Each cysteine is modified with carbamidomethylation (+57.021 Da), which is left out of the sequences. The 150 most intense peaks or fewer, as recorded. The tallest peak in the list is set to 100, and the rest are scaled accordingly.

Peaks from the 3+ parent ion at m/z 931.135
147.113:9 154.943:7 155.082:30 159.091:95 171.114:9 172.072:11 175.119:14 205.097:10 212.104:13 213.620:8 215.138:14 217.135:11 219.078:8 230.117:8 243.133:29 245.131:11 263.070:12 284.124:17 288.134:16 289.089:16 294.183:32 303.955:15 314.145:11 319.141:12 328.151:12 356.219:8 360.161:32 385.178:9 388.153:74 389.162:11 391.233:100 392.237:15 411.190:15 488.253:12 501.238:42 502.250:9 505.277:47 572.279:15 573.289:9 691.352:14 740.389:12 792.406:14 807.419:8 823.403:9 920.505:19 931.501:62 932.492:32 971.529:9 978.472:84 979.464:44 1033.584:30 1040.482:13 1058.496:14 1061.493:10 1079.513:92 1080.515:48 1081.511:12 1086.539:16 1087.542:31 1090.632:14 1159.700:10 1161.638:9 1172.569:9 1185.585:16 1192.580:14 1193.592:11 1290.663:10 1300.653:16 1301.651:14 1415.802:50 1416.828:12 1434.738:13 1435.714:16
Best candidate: ATEPTETVQTWIELLTGETWNPFK
Confidence in the match: 0.90
Modified residues: none
Protein: Golgi phosphoprotein 3-like (GOLPH3L, Q9H4A5)
Species: Homo sapiens
Observed mass: 2790.383 Da
Residues whose order the peaks leave open: A1-T10, W11-I12, E13-L14, G17-E18
Ion assignments:
y1 147.113
b2-H2O 155.082
Imm-W 159.091
internal NP 212.104
internal LT 215.138
internal IE 243.133
b3-H2O 284.124
internal TW 288.134
y2 294.183
internal TEP 328.151
internal IEL 356.219
y3 391.233
y3 13C 392.237
y4-NH3 488.253
y4 505.277
y5 691.352
y6 792.406
y8 978.472
b10-H2O 1040.482
b10 1058.496
y9-H2O 1061.493
y9 1079.513
y9 13C 1080.515
y9 13C2 1081.511
y10 1192.580
y10 13C 1193.592
y12 1434.738

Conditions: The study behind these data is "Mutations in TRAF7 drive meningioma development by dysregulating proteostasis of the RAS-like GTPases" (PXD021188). Sample: Homo sapiens. Experimental condition: material: primary meningeal cells; extract: tryptic digest, total proteome. The enzyme used for digestion was trypsin. The data come from Q Exactive HF.